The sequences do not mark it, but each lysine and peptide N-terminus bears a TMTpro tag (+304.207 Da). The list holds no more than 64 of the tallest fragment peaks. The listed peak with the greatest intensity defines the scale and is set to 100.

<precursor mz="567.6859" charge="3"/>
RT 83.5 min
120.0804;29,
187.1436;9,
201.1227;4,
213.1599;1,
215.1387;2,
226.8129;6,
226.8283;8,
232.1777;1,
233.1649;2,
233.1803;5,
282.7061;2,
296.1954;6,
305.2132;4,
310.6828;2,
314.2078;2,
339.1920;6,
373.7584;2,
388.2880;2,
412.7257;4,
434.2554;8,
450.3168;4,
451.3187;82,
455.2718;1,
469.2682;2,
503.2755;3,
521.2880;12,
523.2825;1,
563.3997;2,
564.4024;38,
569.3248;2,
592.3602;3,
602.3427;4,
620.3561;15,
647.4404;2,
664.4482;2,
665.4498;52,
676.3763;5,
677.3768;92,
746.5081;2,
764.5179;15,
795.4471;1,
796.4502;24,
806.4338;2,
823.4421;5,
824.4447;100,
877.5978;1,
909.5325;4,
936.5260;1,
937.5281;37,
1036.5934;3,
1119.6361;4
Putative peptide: ESVGFLVTIK (confidence 99%)
PTMs: only the fixed ones
Calculated mass: 1700.0370 Da
Intensity explained: 90%
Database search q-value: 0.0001
Neutral mass: 1700.036 Da
Order not fixed by the main ion series: none
Peak labels:
824.4447,b5
677.3768,b4
451.3187,y1
665.4498,y3
564.4024,y2
937.5281,b6
120.0804,imm. F
796.4502,a5
620.3561,b3
764.5179,y4
521.2880,b2
187.1436,internal TI-CO
434.2554,b1
296.1954,internal LVT-H2O
1119.6361,b8-H2O
201.1227,internal VT
909.5325,a6
305.2132,tag ion
602.3427,b3-H2O
503.2755,b2-H2O
592.3602,a3
1036.5934,b7
282.7061,y2++
746.5081,y4-H2O
373.7584,y4-H2O++
647.4404,y3-H2O
806.4338,b5-H2O
314.2078,internal LVT
215.1387,internal TI
877.5978,y5
213.1599,internal LV

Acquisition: The protease used was trypsin. Data were collected on Orbitrap Fusion Lumos.